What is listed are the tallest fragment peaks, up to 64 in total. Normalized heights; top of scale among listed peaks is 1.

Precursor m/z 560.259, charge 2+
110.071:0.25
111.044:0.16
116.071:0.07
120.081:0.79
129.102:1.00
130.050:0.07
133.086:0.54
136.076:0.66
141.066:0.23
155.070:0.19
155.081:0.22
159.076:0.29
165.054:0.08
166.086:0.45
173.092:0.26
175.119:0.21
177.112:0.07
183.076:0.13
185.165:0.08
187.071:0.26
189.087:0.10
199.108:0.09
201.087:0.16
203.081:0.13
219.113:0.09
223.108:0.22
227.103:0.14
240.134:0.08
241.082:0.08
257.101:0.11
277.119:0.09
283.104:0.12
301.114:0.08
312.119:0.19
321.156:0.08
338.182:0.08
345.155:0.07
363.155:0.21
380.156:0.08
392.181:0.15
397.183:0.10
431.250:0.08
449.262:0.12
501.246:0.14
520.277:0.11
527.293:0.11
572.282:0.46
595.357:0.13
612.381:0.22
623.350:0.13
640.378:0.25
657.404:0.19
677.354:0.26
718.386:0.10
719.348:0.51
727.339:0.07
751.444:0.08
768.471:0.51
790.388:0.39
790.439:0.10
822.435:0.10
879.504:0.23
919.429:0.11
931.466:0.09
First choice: EAEAFAYYR
Estimated probability: 0.99
Lower-ranked matches: none in contention
Molecular formula: C52H70N12O16 | Calculated monoisotopic mass: 1118.5033 Da | Bonds covered: 7 of 8 | Precursor neutral mass: 1118.503 Da
Identified fragments: 120.081 (imm. F) | 136.076 (imm. Y) | 173.092 (a2) | 175.119 (y1) | 183.076 (b2-18) | 201.087 (b2) | 312.119 (b3-18) | 321.156 (y2-17) | 338.182 (y2) | 501.246 (y3) | 572.282 (y4) | 719.348 (y5) | 790.388 (y6) | 919.429 (y7)

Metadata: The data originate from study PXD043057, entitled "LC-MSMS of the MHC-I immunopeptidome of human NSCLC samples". Sampled organism(s): Homo sapiens. The sample: material: lung tumor tissue; clinical group: non-small cell lung carcinoma; extract: MHC class I immunoprecipitation (W6/32), eluted peptides. Which protease was used? None; the peptides were measured undigested. Acquired on orbitrap.